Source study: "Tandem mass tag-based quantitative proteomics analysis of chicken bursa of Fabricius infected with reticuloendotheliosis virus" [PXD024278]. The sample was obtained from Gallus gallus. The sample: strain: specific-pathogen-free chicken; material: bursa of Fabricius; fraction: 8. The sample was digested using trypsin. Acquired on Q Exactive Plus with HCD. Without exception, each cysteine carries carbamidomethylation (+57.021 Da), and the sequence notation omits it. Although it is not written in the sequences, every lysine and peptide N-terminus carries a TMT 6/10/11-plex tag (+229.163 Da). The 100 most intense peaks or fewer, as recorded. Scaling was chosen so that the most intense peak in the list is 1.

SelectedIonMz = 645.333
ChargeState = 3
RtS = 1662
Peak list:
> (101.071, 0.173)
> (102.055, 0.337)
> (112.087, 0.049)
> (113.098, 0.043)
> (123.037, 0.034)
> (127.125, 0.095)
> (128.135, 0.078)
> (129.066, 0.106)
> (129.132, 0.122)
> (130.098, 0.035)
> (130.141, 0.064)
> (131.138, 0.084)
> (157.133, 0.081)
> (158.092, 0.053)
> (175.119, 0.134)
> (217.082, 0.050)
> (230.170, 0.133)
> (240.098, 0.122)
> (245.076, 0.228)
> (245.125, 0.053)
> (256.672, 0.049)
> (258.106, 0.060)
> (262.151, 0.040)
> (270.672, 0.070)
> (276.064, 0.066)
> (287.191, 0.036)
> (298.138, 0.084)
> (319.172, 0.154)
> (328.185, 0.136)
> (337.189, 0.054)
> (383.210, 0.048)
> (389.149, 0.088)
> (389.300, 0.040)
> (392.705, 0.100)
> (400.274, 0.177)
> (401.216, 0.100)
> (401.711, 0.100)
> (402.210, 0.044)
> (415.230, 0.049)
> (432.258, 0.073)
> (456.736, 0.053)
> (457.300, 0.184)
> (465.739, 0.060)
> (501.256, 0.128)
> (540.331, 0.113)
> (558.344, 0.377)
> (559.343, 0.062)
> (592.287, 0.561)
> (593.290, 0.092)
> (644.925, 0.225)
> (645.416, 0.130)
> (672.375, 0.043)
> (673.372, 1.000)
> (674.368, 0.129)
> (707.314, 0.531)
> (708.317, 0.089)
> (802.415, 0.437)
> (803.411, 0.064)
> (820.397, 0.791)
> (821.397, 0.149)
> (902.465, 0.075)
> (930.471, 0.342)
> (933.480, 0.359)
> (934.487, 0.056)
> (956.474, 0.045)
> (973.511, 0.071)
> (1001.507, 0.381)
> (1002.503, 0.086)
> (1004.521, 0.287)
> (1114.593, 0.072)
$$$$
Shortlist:
- GLGTDEQAIIDCLGSR (prob. 99%)
PTMs: only the fixed ones
Share of listed intensity explained: 81%
Bonds covered: 15 of 15
Measured neutral mass: 1932.977 Da
Stretches of unproven order: none
Ions assigned: 101.071 imm. Q, 102.055 imm. E, 112.087 imm. R-NH3, 127.125 reporter, 128.135 reporter, 129.132 reporter, 130.141 reporter, 131.138 reporter, 158.092 y1-NH3, 175.119 y1, 217.082 TD internal, 230.170 intact tag, 240.098 EQ-H2O internal, 245.076 DE internal, 245.125 y2-NH3, 258.106 EQ internal, 262.151 y2, 276.064 DC internal, 287.191 b1, 319.172 y3, 389.149 IDC internal, 400.274 b2, 415.230 y4-NH3, 432.258 y4, 457.300 b3, 540.331 b4-H2O, 558.344 b4, 559.343 b4 iso1, 592.287 y5, 593.290 y5 iso1, 673.372 b5, 707.314 y6, 708.317 y6 iso1, 802.415 b6, 803.411 b6 iso1, 820.397 y7, 821.397 y7 iso1, 930.471 b7, 933.480 y8, 934.487 y8 iso1, 973.511 a8, 1001.507 b8, 1002.503 b8 iso1, 1004.521 y9, 1114.593 b9